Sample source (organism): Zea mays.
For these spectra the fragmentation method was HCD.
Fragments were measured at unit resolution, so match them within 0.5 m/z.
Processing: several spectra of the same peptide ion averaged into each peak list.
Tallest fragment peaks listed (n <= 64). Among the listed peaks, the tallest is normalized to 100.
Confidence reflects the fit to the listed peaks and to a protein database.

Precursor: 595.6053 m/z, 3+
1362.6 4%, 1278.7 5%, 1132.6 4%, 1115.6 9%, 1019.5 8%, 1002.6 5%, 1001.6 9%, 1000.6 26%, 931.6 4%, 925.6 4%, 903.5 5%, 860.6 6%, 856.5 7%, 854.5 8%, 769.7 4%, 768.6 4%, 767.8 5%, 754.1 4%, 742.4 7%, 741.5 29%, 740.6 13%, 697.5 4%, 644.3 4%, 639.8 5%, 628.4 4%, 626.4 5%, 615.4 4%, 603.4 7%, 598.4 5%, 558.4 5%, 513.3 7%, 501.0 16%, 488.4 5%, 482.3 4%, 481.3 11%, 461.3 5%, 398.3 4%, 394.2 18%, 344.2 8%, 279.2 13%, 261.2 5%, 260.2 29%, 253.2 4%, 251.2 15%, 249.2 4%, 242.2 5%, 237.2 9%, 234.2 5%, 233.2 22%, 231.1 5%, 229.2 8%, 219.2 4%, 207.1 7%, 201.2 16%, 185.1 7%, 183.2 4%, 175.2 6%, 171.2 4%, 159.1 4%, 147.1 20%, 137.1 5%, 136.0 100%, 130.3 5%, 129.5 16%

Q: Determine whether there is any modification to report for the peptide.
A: No modification to report.

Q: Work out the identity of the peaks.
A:
mz,ion
136.0,imm Y
147.1,y1
251.2,a2
260.2,y2
279.2,b2
394.2,b3
488.4,y4
501.0,y8 2+
558.4,y9 2+
603.4,y5
639.8,y10 2+
740.6,y6
754.1,y12 2+
903.5,y7
1000.6,y8
1001.6,y8 M+1
1115.6,y9
1278.7,y10

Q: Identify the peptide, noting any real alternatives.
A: YDDLYDPYHDLDIK
Match confidence: very high